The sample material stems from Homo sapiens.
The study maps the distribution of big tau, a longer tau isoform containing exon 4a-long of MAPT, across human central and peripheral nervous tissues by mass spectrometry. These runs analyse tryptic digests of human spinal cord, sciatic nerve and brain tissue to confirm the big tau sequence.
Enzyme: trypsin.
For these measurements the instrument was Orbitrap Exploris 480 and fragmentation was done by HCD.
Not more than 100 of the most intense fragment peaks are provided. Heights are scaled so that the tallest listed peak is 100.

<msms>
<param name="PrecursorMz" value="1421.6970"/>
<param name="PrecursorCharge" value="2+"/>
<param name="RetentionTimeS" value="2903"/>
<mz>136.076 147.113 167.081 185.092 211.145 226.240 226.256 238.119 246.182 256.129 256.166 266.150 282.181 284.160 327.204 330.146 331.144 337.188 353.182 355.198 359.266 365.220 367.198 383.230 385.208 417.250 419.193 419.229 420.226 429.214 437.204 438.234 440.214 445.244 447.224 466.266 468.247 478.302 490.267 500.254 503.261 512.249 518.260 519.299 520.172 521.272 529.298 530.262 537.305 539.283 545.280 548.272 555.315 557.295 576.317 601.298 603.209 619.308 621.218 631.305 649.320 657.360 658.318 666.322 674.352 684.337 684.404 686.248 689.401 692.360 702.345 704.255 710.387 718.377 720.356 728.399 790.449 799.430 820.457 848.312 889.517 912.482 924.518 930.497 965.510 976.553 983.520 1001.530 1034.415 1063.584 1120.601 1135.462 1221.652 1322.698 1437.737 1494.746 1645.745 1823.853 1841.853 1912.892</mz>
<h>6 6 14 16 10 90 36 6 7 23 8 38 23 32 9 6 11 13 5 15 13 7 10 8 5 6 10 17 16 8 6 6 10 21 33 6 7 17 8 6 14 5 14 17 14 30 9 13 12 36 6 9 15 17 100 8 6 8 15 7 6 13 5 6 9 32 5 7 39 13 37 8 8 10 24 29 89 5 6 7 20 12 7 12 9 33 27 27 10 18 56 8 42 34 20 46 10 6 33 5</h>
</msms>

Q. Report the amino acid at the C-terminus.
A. K, that is, lysine.

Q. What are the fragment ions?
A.
147.113 y1
246.182 y2
359.266 y3
519.299 y4
576.317 y5
689.401 y6
790.449 y7
889.517 y8
976.553 y9
1063.584 y10
1120.601 y11
1221.652 y12
1322.698 y13
1437.737 y14
1494.746 y15
1645.745 y16
1841.853 y18
1912.892 y19
557.295 b6
720.356 b7
930.497 b9
1001.530 b10
1823.853 y18-H2O
185.092 b2-H2O
256.129 b3-H2O
353.182 b4-H2O
440.214 b5-H2O
539.283 b6-H2O
702.345 b7-H2O
912.482 b9-H2O
983.520 b10-H2O
529.298 a6
692.360 a7
211.145 int. PL
266.150 int. PSV-H2O
282.181 int. PLA
284.160 int. PSV
331.144 int. LGC(+57.02)
355.198 int. APSV
445.244 int. YPLA
447.224 int. PSVY
478.302 int. PLAPV
520.172 int. PVC(+47.98)GD
621.218 int. PVC(+47.98)GDT
657.360 int. PSVYPL
136.076 imm. Y

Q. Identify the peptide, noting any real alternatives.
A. {"TTAPSVYPLAPVC(+47.98)GDTTGSSVTLGC(+57.02)LVK": "highly likely"}

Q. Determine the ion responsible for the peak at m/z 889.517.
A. The annotation at m/z 889.517 is y8, which stands for the last 8 residues (VTLGCLVK), charge 1+.